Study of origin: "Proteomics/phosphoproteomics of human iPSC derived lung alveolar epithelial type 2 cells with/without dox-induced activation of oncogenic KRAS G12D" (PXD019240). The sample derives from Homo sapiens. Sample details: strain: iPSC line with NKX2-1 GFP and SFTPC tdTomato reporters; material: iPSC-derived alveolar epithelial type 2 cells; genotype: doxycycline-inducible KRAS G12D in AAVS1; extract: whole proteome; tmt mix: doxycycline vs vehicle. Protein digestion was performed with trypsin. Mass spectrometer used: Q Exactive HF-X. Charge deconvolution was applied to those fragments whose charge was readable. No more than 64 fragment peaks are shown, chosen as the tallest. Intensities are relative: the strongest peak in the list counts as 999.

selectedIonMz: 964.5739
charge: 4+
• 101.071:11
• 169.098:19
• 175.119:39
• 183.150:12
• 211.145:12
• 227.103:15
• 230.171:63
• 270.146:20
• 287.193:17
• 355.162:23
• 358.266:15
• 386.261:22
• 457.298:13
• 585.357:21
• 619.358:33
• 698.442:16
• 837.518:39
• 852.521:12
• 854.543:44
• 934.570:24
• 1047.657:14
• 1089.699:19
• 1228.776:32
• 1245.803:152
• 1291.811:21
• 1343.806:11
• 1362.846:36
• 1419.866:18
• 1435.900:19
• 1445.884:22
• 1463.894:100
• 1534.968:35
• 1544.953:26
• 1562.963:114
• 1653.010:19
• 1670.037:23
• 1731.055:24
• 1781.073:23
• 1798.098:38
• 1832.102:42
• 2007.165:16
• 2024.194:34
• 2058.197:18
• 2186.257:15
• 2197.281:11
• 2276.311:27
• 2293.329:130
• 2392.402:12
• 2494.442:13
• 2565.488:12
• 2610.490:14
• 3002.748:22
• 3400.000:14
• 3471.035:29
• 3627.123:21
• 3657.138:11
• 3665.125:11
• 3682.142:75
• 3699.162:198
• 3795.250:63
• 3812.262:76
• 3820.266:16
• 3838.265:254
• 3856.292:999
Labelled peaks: 175.12: y1; 619.36: y5; 1245.80: y8; 1670.04: y12; 1798.10: y13; 2024.19: y15; 2293.33: y18; 2392.40: y19; 287.19: b1; 386.26: b2; 457.30: b3; 585.36: b5; 698.44: b6; 854.54: b7; 1291.81: b11; 1362.85: b12; 1463.89: b13; 1562.96: b14; 1731.06: b16; 1832.10: b17; 2058.20: b19; 2186.26: b20; 2610.49: b24; 1228.78: y8-NH3; 1343.81: y9-NH3; 1653.01: y12-NH3; 1781.07: y13-NH3; 2007.17: y15-NH3; 2276.31: y18-NH3; 837.52: b7-NH3; 934.57: b8-NH3; 1047.66: b9-NH3; 1445.88: b13-H2O; 1544.95: b14-H2O; 358.27: a2; 1435.90: a13; 1534.97: a14; 270.15: internal PAT; 355.16: internal PEQ; 101.07: Imm-Q; 230.17: tag ion
Best candidate: (+229.16)-GVAGALRPLVQATVPATPEQPVLDLK(+229.16)RPFLSR (confidence 99%)
Error: +0.0 ppm | Bonds covered: 17 of 31 | Measured neutral mass: 3854.266 Da | Order not shown by the fragments: G4-A5, P8-Q11, P15-A16, P18-E19, P21-D24, L25-R27, P28-S31